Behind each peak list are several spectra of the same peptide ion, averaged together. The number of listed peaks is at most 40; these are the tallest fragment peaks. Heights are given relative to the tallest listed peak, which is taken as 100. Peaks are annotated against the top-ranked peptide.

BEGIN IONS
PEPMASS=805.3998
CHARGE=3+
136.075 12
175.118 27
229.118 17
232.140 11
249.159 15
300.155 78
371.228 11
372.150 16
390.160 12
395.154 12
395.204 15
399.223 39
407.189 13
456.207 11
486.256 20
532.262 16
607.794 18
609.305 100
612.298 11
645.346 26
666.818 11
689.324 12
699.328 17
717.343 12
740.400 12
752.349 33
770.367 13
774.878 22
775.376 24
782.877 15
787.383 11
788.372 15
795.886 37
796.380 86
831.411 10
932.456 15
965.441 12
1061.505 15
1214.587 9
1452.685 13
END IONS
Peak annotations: 175.118 (y(1) +R); 232.140 (y(2) +G); 395.204 (y(3) +Y); 532.262 (y(4) +H); 645.346 (y(5) +I); 831.411 (y(7) +GE); 932.456 (y(8) +T); 1061.505 (y(9) +E); 609.305 (y(10)(2+) +R); 666.818 (y(11)(2+) +D); 795.886 (y(13)-H2O(2+)); 796.380 (y(13)-NH3(2+)); 249.159 (a(2)); 300.155 (internal GEI); 136.075 (Y immonium)
Assignment: YIGQSTRIYDRETGEIHYGR [0.99]
Modified residues: none; Elemental formula: C105H160N32O34; Calculated mass: 2413.1775 Da; Share of listed intensity explained: 54%; Protein: 2,3,4,5-tetrahydropyridine-2,6-dicarboxylate N-succinyltransferase (dapD, P0A9D8)

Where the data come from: Sample organism: Escherichia coli. For these spectra the fragmentation method was HCD.